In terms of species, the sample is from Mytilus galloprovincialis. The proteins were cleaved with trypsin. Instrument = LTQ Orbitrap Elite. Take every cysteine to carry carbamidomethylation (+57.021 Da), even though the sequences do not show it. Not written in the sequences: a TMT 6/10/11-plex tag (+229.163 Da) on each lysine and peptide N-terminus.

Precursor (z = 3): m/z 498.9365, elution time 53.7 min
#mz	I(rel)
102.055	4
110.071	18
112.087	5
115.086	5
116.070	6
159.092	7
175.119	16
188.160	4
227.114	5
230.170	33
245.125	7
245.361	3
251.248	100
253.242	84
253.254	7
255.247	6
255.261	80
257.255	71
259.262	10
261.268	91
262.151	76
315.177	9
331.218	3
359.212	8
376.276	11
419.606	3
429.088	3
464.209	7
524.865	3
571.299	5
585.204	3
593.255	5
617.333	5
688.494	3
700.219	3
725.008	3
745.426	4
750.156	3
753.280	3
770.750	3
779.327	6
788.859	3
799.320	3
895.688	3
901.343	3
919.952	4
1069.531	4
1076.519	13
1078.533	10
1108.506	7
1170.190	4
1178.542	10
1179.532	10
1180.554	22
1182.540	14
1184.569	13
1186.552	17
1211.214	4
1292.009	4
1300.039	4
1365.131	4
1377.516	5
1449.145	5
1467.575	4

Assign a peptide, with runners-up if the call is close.
EKWESDSR
Confidence: 0.99

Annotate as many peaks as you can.
y2 = 262.151, intact tag = 230.170, y1 = 175.119, b1 = 359.212, imm W = 159.092, y2-NH3 = 245.125, y4 = 464.209, y6 = 779.327, y5 = 593.255, imm R-NH3 = 112.087, b6 2+ = 617.333, imm E = 102.055, a1 = 331.218

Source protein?
MICOS complex subunit MIC60 (MGAL_10B032260, A0A8B6F587), residues 431 to 438.